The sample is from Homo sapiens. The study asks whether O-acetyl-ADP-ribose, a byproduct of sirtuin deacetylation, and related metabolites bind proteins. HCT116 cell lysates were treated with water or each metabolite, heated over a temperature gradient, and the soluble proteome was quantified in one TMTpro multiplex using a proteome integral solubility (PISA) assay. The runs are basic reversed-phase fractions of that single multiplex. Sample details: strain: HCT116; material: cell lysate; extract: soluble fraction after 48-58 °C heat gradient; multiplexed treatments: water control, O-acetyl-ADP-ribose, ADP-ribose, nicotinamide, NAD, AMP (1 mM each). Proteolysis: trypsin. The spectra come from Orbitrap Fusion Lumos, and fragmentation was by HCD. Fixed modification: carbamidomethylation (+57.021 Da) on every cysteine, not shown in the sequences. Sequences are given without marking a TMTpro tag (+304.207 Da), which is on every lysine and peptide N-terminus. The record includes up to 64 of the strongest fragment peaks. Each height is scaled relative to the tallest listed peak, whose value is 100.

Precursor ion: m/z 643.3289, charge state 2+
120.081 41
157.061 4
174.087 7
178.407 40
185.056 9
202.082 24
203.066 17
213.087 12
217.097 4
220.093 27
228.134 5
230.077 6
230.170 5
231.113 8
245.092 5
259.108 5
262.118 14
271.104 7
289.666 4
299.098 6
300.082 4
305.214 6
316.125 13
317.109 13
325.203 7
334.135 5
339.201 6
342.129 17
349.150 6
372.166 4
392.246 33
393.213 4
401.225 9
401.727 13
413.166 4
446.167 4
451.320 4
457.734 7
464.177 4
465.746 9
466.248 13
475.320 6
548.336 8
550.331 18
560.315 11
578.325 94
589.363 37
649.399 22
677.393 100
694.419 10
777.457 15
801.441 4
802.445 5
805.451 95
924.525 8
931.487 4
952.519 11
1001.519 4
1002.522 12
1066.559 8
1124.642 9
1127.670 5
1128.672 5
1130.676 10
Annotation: 220.093 y(2) +SN, 334.135 y(3) +N, 392.246 b(1) +S, 578.325 b(2) +W, 677.393 b(3) +V, 805.451 b(4) +Q, 952.519 b(5) +F, 1066.559 b(6) +N, 202.082 y(2)-H2O, 203.066 y(2)-NH3, 316.125 y(3)-H2O, 317.109 y(3)-NH3, 464.177 y(4)-NH3, 560.315 b(2)-H2O, 550.331 a(2), 649.399 a(3), 777.457 a(4), 924.525 a(5), 228.134 VQ internal, 262.118 FN internal, 349.150 FNS internal, 120.081 imm. F, 305.214 tag ion
Proposed peptide: SWVQFNSN - 99%
Molecular formula: C52[13C]7H85N13[15N]2O17; Theoretical neutral mass: 1284.6423 Da; Precursor mass error: +0.7 ppm; Share of listed intensity explained: 63%; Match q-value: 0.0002; Protein match: Dystroglycan 1 (DAG1, Q14118); Organism: Homo sapiens